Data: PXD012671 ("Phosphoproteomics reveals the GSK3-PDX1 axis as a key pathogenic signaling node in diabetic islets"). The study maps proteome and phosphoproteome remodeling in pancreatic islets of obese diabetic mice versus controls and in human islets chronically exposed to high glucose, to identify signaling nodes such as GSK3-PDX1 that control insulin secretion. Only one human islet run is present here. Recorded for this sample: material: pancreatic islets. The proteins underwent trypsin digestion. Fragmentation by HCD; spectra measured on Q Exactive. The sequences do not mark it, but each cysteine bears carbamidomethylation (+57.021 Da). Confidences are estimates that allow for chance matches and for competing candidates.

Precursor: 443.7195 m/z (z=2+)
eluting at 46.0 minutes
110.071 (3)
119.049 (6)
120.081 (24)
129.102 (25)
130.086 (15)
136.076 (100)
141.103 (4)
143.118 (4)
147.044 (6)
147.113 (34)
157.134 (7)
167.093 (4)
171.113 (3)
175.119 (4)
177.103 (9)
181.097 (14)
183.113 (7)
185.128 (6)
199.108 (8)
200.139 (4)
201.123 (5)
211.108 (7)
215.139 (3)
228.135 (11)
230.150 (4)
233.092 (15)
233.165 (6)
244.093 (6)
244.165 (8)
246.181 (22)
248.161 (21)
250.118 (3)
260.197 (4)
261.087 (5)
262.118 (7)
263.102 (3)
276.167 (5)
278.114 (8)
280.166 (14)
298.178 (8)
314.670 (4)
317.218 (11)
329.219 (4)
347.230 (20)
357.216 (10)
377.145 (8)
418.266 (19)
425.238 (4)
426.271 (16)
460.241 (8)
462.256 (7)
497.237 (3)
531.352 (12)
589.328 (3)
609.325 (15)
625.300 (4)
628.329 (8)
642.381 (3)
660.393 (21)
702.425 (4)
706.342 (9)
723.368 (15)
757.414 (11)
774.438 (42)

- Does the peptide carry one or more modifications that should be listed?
  Negative.

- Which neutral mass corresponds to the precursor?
  885.424 Da, where the mass equals 2 times (m/z − 1.00728).

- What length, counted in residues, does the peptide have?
  7 residues.

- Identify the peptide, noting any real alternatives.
  YNFDVTK, confident, 99%

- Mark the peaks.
  147.113 (y1 +K), 248.161 (y2 +T), 347.230 (y3 +V), 462.256 (y4 +D), 609.325 (y5 +F), 723.368 (y6 +N), 278.114 (b2 +YN), 129.102 (y1-H2O), 130.086 (y1-NH3), 230.150 (y2-H2O), 329.219 (y3-H2O), 706.342 (y6-NH3), 261.087 (b2-NH3), 250.118 (a2), 377.145 (internal-NFD), 120.081 (immonium F), 136.076 (immonium Y)
Further peaks fit a co-eluting peptide: INELTGIK, charge 2, m/z 444.26; its peaks: 228.135 (b2), 260.197 (y2), 317.218 (y3), 418.266 (y4), 531.352 (y5), 628.329 (b6), 660.393 (y6), 774.438 (y7)